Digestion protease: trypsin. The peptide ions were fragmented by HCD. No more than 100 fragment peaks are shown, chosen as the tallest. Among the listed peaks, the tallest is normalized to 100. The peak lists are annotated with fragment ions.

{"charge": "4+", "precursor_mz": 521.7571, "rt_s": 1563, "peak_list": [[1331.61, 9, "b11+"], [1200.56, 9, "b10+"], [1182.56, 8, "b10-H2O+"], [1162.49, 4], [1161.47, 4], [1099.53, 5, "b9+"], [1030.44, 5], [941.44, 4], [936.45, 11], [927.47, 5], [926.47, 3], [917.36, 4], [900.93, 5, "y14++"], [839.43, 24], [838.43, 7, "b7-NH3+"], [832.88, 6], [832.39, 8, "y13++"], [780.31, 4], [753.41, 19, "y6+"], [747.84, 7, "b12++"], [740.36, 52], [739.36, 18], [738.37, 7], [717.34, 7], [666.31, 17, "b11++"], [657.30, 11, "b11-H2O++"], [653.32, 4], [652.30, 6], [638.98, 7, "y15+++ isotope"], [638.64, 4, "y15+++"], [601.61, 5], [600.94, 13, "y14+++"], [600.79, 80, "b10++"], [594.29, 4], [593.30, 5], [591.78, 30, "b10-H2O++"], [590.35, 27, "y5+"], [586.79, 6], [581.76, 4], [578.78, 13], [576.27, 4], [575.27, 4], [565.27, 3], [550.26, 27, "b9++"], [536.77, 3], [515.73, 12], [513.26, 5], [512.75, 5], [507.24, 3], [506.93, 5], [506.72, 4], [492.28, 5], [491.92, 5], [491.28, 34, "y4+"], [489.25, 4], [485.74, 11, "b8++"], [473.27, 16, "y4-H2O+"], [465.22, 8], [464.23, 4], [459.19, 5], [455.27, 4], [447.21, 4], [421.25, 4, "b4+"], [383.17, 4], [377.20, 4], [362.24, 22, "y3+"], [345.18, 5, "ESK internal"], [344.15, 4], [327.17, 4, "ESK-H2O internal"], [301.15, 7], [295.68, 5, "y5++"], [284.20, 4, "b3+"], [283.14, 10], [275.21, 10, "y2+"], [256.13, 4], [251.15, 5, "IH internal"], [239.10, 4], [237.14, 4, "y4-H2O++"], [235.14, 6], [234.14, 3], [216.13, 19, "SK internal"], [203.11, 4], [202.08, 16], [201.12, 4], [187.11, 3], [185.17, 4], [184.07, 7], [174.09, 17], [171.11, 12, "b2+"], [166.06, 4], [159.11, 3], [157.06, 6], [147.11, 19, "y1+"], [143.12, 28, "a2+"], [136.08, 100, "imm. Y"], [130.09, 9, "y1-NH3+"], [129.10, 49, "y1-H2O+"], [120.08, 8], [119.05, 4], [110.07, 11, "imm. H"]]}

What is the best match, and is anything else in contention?
  AVIHYRDDETMYVESKK (confidence 99%)

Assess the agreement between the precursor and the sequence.
m/z (calc) = 521.7584; error = -2.5 ppm.